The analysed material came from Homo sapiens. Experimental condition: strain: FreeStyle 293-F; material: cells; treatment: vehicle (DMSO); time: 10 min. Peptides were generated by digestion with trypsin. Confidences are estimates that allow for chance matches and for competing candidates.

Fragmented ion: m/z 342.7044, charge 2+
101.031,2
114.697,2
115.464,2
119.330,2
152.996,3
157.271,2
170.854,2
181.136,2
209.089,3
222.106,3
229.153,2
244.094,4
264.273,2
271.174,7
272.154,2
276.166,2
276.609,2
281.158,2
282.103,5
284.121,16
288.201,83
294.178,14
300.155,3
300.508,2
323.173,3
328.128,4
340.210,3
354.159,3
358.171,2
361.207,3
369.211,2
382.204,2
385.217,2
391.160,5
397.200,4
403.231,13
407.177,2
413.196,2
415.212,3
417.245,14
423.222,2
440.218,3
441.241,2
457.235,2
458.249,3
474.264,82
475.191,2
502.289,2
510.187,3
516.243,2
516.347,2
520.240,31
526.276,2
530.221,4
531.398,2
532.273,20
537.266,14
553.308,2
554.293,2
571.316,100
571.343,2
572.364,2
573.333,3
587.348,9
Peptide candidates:
* LPGNVGK (probable, 95%)
PTMs: none
Formula: C30H53N9O9
Precursor mass error: -3.5 ppm
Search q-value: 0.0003
Stretches of unproven order: V5-K7
Interpreted peaks: {"571.316": "y6+", "474.264": "y5+", "417.245": "y4+", "457.235": "y5-NH3+", "382.204": "b4+", "554.293": "y6-NH3+"}